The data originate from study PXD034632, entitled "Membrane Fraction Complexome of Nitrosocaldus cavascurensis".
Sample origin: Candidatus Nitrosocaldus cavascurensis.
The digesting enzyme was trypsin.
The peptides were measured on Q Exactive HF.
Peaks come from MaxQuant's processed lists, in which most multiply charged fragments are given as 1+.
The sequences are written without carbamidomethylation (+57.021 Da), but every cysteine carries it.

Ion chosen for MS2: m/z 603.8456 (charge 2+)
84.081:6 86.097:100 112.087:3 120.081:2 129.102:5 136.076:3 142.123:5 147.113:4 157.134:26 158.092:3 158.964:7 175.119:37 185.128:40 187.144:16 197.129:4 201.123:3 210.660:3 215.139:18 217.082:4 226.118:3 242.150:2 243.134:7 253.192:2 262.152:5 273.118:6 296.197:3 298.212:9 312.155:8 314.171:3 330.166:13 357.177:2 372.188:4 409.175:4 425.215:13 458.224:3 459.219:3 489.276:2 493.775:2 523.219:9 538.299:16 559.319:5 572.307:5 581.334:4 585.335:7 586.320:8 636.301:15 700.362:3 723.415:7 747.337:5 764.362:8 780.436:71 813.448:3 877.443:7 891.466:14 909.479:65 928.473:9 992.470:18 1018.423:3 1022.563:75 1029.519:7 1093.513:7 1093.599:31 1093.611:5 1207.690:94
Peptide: IEAGLLKGYSR (90%) / IEALGLKGYSR (5%)
The peaks leave doubt about the order of one residue pair.
PTMs: none | Chemical formula: C54H91N15O16 | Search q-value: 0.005
Ion assignments, taking the likeliest candidate: 84.081 K-17 immonium; 86.097 L/I immonium; 112.087 R-17 immonium; 136.076 Y immonium; 158.092 y1-17; 175.119 y1; 215.139 a2; 242.150 internal AGL; 243.134 b2; 262.152 y2; 314.171 b3; 425.215 y3; 538.299 y10-18(2+); 723.415 y6; 1093.599 y10